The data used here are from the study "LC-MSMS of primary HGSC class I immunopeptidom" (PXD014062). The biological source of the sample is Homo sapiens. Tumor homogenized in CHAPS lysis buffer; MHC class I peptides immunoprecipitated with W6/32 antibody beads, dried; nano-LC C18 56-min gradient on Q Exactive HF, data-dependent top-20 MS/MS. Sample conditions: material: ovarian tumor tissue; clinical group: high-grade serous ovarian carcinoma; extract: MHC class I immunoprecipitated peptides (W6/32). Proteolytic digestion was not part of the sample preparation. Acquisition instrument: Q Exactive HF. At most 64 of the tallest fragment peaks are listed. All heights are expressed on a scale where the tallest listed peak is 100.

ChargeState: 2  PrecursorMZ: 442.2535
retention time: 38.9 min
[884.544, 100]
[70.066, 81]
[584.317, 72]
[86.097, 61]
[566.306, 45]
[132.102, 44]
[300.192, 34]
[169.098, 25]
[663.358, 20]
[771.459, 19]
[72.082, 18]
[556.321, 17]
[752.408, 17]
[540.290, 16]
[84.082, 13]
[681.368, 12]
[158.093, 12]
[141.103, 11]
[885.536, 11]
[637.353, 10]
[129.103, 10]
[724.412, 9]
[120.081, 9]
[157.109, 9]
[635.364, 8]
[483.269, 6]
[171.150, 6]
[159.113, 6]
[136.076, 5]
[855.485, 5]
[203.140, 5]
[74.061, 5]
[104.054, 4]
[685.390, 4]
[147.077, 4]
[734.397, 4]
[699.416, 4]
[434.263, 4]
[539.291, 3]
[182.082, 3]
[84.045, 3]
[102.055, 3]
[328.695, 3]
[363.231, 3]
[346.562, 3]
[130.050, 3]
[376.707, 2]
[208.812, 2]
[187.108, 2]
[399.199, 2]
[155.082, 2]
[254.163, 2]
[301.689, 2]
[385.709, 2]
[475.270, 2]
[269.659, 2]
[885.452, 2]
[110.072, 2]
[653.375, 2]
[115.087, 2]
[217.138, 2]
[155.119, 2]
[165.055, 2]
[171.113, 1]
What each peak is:
132.102: y1
203.140: y2
300.192: y3
254.163: b2
483.269: b5
584.317: b6
681.368: b7
752.408: b8
376.707: b8^2
566.306: b6-H2O
663.358: b7-H2O
734.397: b8-H2O
556.321: a6
653.375: a7
724.412: a8
141.103: internal PA-CO
155.082: internal PG
169.098: internal PA
70.066: Imm-P
74.061: Imm-T
86.097: Imm-L/I
Ranking:
1) RPGTATPAL: almost certain
Modifications: none
Theoretical neutral mass: 882.4923 Da
Error: +0.1 ppm
Matched intensity: 59%
Backbone bonds with an ion: 5 of 8
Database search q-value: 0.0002
Order not fixed by the main ion series: R1-P2, G3-A5